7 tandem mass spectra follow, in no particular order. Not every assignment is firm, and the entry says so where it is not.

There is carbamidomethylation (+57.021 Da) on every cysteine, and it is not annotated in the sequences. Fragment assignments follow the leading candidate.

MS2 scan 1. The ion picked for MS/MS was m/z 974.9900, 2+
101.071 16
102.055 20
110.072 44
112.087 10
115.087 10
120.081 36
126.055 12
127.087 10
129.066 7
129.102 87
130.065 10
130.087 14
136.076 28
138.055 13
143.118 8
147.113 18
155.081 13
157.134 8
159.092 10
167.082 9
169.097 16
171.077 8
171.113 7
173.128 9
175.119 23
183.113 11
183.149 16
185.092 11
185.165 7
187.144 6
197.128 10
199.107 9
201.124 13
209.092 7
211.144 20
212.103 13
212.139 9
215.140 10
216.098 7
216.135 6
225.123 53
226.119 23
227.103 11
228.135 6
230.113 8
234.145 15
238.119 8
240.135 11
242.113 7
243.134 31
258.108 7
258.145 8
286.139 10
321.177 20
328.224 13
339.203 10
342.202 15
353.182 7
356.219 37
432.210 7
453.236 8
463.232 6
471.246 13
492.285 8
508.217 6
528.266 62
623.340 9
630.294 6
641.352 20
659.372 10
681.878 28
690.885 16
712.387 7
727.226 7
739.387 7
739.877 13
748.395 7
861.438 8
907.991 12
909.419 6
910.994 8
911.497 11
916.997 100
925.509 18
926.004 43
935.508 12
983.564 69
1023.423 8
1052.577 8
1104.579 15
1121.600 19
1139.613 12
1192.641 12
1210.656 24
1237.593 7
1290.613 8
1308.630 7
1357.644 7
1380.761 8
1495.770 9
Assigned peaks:
- 147.113: y1
- 234.145: y2
- 321.177: y3
- 659.372: y6
- 983.564: y9
- 492.285: y9++
- 1237.593: y11
- 1308.630: y12
- 739.877: y14++
- 243.134: b2
- 356.219: b3
- 471.246: b4
- 528.266: b5
- 641.352: b6
- 712.387: b7
- 1290.613: b12
- 129.102: y1-H2O
- 130.087: y1-NH3
- 216.135: y2-H2O
- 432.210: y4-NH3
- 1052.577: y10-H3PO4
- 1139.613: y11-H3PO4
- 1210.656: y12-H3PO4
- 1380.761: y14-H3PO4
- 690.885: y14-H3PO4++
- 748.395: y15-H3PO4++
- 225.123: b2-H2O
- 453.236: b4-H2O
- 623.340: b6-H2O
- 1121.600: b11-H3PO4
- 1192.641: b12-H3PO4
- 102.055: a1
- 215.140: a2
- 328.224: a3
- 926.004: precursor-H3PO4++
- 143.118: int. GL-CO
- 169.097: int. AP
- 171.113: int. GL
- 183.149: int. PL-CO
- 211.144: int. PL
- 216.098: int. QS
- 286.139: int. LDG
- 339.203: int. PLQ
- 342.202: int. LLD
- 101.071: imm Q
- 112.087: imm R-NH3
ID: [Acetyl]-SLLDGLASS[Phospho]PRAPLQSSK
Match confidence: 98%
Elemental formula: C80H138N23O31P
Precursor error: -0.6 ppm
Intensity explained: 55%
Organism: Homo sapiens
Observed mass: 1947.965 Da

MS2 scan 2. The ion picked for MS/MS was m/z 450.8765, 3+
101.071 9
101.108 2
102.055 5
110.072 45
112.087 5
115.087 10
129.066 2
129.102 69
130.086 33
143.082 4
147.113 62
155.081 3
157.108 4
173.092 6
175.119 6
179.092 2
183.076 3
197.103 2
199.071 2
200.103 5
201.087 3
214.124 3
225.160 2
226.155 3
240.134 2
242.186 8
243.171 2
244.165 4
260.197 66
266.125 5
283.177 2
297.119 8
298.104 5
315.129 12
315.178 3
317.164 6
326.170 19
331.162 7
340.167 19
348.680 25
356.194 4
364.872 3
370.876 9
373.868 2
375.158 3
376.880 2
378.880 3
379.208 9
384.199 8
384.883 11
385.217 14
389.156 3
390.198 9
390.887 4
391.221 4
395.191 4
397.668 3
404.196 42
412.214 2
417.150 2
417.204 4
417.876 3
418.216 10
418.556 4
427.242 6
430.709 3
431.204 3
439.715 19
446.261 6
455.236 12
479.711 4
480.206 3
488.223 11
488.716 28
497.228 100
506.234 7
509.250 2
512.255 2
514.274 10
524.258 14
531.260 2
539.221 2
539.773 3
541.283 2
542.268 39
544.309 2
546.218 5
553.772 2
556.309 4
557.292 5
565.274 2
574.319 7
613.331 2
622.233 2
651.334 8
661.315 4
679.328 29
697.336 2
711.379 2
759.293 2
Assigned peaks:
- 147.113: y1
- 260.197: y2
- 446.261: y4
- 574.319: y5
- 711.379: y6
- 356.194: y6++
- 315.178: b3
- 389.156: b7++
- 546.218: b10++
- 129.102: y1-H2O
- 130.086: y1-NH3
- 242.186: y2-H2O
- 243.171: y2-NH3
- 556.309: y5-H2O
- 557.292: y5-NH3
- 384.199: b4-H3PO4
- 455.236: b5-H3PO4
- 542.268: b6-H3PO4
- 622.233: b6-H2O
- 679.328: b7-H3PO4
- 759.293: b7-H2O
- 340.167: b7-H3PO4++
- 404.196: b8-H3PO4++
- 439.715: b9-H3PO4++
- 497.228: b10-H3PO4++
- 553.772: b11-H3PO4++
- 418.216: precursor-H3PO4+++
- 200.103: int. QA
- 266.125: int. HQ
- 315.129: int. QAD
- 101.071: imm Q
- 101.108: imm K
- 110.072: imm H
- 112.087: imm R-NH3
- 418.556: precursor-H3PO4+++ iso1
ID: RSAS[Phospho]ASHQADIK
Match confidence: 85%
Close rivals: RS[Phospho]ASASHQADIK, 5%; RSASAS[Phospho]HQADIK, 5%
Elemental formula: C51H88N19O22P
Precursor error: -0.9 ppm
Intensity explained: 65%
Organism: Homo sapiens
Observed mass: 1349.608 Da

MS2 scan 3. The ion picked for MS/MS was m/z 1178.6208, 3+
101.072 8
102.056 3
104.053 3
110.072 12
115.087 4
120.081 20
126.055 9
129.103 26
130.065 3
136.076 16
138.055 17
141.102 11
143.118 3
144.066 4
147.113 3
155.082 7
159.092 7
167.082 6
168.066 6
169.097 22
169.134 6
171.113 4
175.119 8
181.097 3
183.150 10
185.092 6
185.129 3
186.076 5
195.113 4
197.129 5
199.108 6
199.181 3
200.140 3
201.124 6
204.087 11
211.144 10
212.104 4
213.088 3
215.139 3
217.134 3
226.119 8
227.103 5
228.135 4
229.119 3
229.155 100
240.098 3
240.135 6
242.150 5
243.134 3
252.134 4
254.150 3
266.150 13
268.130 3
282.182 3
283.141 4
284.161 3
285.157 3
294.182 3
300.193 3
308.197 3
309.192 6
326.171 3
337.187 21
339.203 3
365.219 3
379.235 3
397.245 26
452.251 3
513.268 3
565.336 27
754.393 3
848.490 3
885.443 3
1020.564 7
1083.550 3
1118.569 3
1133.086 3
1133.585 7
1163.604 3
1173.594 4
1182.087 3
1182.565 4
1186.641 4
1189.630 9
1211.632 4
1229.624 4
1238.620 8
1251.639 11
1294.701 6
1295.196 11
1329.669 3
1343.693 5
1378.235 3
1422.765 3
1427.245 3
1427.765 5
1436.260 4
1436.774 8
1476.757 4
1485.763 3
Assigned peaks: no assignments
ID: no reliable match
Observed mass: 3532.841 Da

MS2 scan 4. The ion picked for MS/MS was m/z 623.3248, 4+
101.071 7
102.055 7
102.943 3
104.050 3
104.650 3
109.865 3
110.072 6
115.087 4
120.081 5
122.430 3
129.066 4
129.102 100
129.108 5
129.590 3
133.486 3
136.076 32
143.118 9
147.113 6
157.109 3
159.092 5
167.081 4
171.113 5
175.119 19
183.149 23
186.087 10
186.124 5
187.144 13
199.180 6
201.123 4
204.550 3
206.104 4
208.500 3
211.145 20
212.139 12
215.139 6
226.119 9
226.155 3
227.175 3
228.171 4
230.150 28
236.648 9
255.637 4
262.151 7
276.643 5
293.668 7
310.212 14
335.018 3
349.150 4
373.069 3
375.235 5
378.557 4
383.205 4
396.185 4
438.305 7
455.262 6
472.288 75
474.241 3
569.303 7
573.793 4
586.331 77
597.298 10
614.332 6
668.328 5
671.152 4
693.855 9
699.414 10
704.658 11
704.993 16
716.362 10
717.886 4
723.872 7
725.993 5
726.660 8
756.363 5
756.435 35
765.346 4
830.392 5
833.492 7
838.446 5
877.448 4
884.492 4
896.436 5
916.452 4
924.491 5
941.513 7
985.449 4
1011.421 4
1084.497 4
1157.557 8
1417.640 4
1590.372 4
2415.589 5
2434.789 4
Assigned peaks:
- 175.119: y1
- 262.151: y2
- 375.235: y3
- 472.288: y4
- 236.648: y4++
- 586.331: y5
- 293.668: y5++
- 699.414: y6
- 756.435: y7
- 884.492: y8
- 941.513: y9
- 230.150: b2
- 693.855: b12++
- 896.436: b16++
- 157.109: y1-H2O
- 455.262: y4-NH3
- 569.303: y5-NH3
- 924.491: y9-NH3
- 212.139: b2-H2O
- 143.118: int. GI-CO
- 171.113: int. GI
- 183.149: int. PI-CO
- 186.087: int. GQ
- 201.123: int. IS
- 211.145: int. PI
- 226.119: int. PQ
- 226.155: int. KP
- 228.171: int. VK
- 310.212: int. PIV
- 349.150: int. YGQ
- 438.305: int. KPIV
- 101.071: imm Q
- 102.055: imm E
- 136.076: imm Y
ID: TKPIVKPQTS[Phospho]PEYGQGINPISR
Match confidence: 75%
Close rivals: TKPIVKPQT[Phospho]SPEYGQGINPISR, 20%
Organism: Homo sapiens
Observed mass: 2489.270 Da

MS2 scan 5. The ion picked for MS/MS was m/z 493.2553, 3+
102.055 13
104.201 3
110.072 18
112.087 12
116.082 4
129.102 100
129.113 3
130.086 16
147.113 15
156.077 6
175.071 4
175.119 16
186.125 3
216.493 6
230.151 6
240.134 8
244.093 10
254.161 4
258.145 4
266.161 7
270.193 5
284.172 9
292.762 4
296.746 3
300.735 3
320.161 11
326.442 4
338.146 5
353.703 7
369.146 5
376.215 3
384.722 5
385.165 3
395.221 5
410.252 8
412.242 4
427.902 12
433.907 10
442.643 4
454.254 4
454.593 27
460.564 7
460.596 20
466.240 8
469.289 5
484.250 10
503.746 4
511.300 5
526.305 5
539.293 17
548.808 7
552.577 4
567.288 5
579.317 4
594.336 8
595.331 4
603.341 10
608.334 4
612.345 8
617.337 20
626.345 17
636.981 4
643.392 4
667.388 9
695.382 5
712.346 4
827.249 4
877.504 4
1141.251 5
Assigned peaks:
- 147.113: y1
- 284.172: y2
- 484.250: y4
- 612.345: y5
- 270.193: b2
- 129.102: y1-H2O
- 130.086: y1-NH3
- 266.161: y2-H2O
- 466.240: y4-H2O
- 594.336: y5-H2O
- 695.382: y6-H2O
- 412.242: y7-H2O++
- 410.252: b4-H3PO4
- 539.293: b5-H3PO4
- 667.388: b6-H3PO4
- 384.722: b7-H3PO4++
- 548.808: b10-H3PO4++
- 617.337: b11-H3PO4++
- 129.113: a1
- 460.596: precursor-H3PO4+++
- 338.146: int. AEH
- 102.055: imm E
- 110.072: imm H
- 112.087: imm R-NH3
- 595.331: y5-H2O iso1
ID: RLS[Phospho]AEKTKAEHK
Match confidence: 90%
Close rivals: RLSAEKT[Phospho]KAEHK, 5%
Elemental formula: C59H105N20O22P
Precursor error: -0.6 ppm
Intensity explained: 55%
Organism: Homo sapiens
Observed mass: 1476.744 Da

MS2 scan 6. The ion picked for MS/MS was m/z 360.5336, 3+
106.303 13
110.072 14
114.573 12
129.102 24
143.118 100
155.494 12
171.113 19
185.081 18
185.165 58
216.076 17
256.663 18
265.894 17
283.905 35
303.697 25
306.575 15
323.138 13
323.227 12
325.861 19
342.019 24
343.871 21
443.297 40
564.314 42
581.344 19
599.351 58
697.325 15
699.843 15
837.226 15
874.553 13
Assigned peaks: no assignments
ID: not identified
Observed mass: 1078.579 Da

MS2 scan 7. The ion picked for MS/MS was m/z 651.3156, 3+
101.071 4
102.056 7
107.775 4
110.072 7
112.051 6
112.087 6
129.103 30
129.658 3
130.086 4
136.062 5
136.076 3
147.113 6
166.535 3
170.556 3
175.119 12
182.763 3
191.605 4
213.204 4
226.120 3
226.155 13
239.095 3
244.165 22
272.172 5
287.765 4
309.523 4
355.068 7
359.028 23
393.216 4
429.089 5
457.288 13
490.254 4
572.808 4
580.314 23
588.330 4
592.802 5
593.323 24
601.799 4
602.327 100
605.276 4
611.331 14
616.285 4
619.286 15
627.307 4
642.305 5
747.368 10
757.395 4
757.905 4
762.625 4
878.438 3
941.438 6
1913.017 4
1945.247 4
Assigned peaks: no assignments
ID: none found
Observed mass: 1950.925 Da

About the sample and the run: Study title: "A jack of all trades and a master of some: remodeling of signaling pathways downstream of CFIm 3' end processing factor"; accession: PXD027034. The sample is from Homo sapiens. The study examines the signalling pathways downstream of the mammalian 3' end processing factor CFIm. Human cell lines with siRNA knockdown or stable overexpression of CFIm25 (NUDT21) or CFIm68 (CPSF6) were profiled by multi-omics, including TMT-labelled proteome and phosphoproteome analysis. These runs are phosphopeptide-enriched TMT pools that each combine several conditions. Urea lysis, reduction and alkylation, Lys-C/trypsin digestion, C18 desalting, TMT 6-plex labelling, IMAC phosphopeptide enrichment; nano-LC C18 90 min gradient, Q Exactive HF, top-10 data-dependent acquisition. Measurements were performed with Q Exactive HF as the instrument.